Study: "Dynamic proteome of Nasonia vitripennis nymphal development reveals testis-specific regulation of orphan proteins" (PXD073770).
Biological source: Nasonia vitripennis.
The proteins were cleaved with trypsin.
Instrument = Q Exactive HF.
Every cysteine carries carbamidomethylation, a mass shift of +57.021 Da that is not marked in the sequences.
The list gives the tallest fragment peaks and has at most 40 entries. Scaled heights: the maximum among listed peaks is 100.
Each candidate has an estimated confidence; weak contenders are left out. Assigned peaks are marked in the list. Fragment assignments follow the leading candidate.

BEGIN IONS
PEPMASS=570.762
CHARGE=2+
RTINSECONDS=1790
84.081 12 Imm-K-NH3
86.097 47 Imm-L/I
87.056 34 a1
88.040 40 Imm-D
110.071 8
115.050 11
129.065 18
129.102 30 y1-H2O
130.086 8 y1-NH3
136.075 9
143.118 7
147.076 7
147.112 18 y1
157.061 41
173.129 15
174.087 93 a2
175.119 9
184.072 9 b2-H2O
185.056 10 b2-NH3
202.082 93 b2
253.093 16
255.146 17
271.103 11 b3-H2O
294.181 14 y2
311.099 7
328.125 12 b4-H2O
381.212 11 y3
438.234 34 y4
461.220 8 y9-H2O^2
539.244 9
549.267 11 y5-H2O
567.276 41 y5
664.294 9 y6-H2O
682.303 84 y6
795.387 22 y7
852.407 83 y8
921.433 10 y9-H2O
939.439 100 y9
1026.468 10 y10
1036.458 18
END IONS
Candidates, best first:
- NSSGIDEGSFK: confident, 99%
PTMs: none
Formula: C47H73N13O20
Calculated mass: 1139.5095 Da
Share of listed intensity explained: 82%
Bond coverage: 10 of 10
Residues whose order the peaks leave open: none